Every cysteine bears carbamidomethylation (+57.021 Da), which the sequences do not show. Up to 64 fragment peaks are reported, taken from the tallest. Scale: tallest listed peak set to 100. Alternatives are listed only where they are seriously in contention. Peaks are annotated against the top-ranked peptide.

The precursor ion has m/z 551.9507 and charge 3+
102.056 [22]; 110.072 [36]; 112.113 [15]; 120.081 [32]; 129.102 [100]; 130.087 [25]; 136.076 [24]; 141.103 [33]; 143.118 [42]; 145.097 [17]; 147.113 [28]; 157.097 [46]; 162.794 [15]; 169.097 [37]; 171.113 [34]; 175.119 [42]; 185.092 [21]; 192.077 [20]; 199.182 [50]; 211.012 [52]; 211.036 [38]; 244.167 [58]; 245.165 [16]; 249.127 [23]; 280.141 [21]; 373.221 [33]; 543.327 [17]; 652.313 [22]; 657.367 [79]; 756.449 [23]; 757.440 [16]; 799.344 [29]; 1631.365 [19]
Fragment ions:
- 110.072: immonium H
- 175.119: y(1)
- 280.141: b(3)
- 373.221: y(3)
- 543.327: y(5)
- 652.313: b(7)
- 657.367: y(6)
- 756.449: y(7)
- 799.344: b(8)
Peptide call: AHAVGTDM(ox)VVNGLPTR
Confidence: 0.99
Next best: none found
Modifications: oxidation on M8 | Elemental formula: C69H116N22O23S | Calculated mass: 1652.8304 Da | Intensity explained: 28% | Cleavages seen: 8 of 15 | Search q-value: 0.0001

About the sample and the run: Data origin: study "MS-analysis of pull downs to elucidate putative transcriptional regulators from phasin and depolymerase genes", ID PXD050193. The sample comes from Cupriavidus necator H16. Experimental condition: strain: Re2058/pCB113 (derived from H16); material: promoter pull-down eluate from crude protein extract; medium: mineral salts medium with canola oil and urea; treatment: promoter DNA pull-down. Proteins were subjected to digestion with trypsin. The experiment used Q Exactive HF as its mass spectrometer. Fragment m/z values are singly charged equivalents where a charge could be assigned, and as recorded otherwise.